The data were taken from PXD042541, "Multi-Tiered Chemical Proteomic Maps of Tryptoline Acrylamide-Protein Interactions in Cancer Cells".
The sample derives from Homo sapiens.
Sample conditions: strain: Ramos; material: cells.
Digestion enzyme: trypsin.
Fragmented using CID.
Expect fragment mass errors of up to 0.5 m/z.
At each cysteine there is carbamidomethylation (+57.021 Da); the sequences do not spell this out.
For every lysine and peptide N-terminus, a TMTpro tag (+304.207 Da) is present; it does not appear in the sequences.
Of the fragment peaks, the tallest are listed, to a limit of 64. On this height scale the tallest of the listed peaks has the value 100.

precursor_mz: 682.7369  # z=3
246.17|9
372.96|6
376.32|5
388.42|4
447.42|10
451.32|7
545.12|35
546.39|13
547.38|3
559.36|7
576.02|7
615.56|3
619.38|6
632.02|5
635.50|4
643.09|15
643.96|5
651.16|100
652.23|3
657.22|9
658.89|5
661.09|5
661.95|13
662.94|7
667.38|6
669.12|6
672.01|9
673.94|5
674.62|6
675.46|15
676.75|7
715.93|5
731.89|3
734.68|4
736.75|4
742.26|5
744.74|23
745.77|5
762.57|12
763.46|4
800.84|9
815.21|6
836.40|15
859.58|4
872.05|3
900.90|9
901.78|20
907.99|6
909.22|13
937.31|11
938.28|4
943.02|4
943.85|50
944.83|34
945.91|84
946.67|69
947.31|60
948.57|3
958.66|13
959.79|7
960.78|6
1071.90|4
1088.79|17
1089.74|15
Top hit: AAVESPVPKPSEAR
Probability: 99%
Modified residues: only the fixed ones; Explained intensity: 26%; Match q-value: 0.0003; Precursor neutral mass: 2045.189 Da; Stretches of unproven order: P8-K9, P10-E12, A13-R14
Fragment matches: 246.17: y2, 559.36: y5, 1088.79: y7, 545.12: y7++, 643.09: y9++, 800.84: y12++, 376.32: b1, 447.42: b2, 546.39: b3, 675.46: b4, 762.57: b5, 859.58: b6, 958.66: b7, 744.74: b9++, 900.90: b12++, 836.40: y13++ or b11++, 547.38: b3 iso1, 763.46: b5 iso1, 959.79: b7 iso1